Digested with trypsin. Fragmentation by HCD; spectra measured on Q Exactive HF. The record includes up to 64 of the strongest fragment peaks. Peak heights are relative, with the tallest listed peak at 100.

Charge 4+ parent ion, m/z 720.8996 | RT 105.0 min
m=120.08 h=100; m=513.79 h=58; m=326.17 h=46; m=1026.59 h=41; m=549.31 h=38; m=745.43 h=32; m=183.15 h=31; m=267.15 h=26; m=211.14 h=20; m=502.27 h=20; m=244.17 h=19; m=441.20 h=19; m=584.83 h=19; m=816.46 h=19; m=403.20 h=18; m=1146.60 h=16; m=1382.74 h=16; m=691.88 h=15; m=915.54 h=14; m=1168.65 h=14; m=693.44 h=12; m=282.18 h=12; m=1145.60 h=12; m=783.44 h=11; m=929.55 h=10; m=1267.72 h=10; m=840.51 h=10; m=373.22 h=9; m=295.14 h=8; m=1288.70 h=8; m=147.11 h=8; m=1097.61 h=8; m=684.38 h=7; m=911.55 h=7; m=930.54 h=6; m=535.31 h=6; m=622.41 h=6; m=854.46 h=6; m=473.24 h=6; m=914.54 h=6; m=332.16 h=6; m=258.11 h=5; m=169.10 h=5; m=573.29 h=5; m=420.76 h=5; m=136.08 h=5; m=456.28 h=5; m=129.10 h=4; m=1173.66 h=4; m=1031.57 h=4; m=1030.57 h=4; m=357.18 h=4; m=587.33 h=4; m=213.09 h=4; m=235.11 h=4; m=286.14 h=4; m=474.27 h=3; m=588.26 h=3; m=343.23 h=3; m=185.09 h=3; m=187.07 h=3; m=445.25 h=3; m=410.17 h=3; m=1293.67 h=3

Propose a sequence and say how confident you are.
PLARIAAFADAAVDPIDFPLAPAYAVPK
Est. probability: 99%

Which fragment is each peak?
120.08 [imm. F], 129.10 [y1-H2O], 136.08 [imm. Y], 147.11 [y1], 169.10 [int. AP], 183.15 [a2], 185.09 [int. DP-CO], 187.07 [int. AD], 211.14 [b2], 213.09 [int. DP], 235.11 [int. AY], 244.17 [y2], 258.11 [int. ADA], 282.18 [b3], 286.14 [int. AVD], 326.17 [int. DPI], 332.16 [int. PAY], 343.23 [y3], 357.18 [int. DAAV], 373.22 [y7^2], 403.20 [int. APAY], 420.76 [b8^2], 441.20 [int. DPID], 456.28 [b9^2], 473.24 [int. PIDF], 502.27 [int. PAYAV], 513.79 [b10^2], 549.31 [b11^2], 584.83 [b12^2], 587.33 [y11^2], 622.41 [b6], 691.88 [b14^2], 693.44 [b7], 745.43 [y7], 816.46 [y8], 840.51 [b8], 854.46 [b17^2], 911.55 [b9], 929.55 [y9], 1097.61 [b11], 1168.65 [b12], 1173.66 [y11], 1267.72 [b13], 1288.70 [y12], 1382.74 [b14]

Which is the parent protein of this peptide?
Acetyl-CoA acetyltransferase, mitochondrial (Acat1, Q8QZT1), residues 305 to 332.

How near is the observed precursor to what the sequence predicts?
That is an error of +3.7 ppm, since the calculated m/z is 720.8969.

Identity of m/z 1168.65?
The peak at m/z 1168.65 belongs to b12, i.e. the first 12 residues (PLARIAAFADAA), charge 1+.